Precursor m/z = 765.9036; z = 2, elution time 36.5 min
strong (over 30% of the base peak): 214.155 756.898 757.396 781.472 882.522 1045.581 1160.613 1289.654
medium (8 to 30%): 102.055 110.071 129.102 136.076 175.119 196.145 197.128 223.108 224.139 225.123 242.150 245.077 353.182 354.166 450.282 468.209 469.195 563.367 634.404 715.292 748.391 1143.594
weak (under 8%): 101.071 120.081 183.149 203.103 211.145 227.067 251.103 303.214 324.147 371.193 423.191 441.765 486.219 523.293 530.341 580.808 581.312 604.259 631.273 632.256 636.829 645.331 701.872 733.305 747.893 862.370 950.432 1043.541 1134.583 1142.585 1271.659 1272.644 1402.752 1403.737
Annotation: [(175.12, "y1 +R"), (303.21, "y2 +K"), (450.28, "y3 +F"), (563.37, "y4 +L"), (634.40, "y5 +A"), (781.47, "y6 +F"), (882.52, "y7 +T"), (441.77, "y7^2"), (1045.58, "y8 +Y"), (523.29, "y8^2"), (1160.61, "y9 +D"), (580.81, "y9^2"), (1289.65, "y10 +E"), (645.33, "y10^2"), (701.87, "y11^2 +L"), (242.15, "b2 +QL"), (371.19, "b3 +E"), (486.22, "b4 +D"), (1143.59, "y9-NH3"), (224.14, "b2-H2O"), (225.12, "b2-NH3"), (353.18, "b3-H2O"), (354.17, "b3-NH3"), (468.21, "b4-H2O"), (469.20, "b4-NH3"), (631.27, "b5-H2O"), (632.26, "b5-NH3"), (733.31, "b6-NH3"), (950.43, "b8-H2O"), (101.07, "a1"), (214.16, "a2"), (756.90, "p-H2O^2"), (227.07, "internal ED-H2O"), (245.08, "internal ED"), (102.06, "imm. E"), (120.08, "imm. F"), (136.08, "imm. Y"), (757.40, "p-H2O^2 M+1")]
Proposed peptide: QLEDYTFALFKR
Confidence: very strong
Formula: C72H107N17O20
Monoisotopic mass: 1529.7878 Da
Matched intensity: 81%
Bond coverage: 11 of 11
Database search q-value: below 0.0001

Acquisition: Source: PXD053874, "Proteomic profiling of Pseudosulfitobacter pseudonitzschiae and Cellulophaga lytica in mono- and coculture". Organisms in this study: Cellulophaga lytica and Pseudosulfitobacter pseudonitzschiae. Peptides were generated by digestion with trypsin. Peptides were fragmented with HCD and the spectra were recorded on Orbitrap Exploris 480.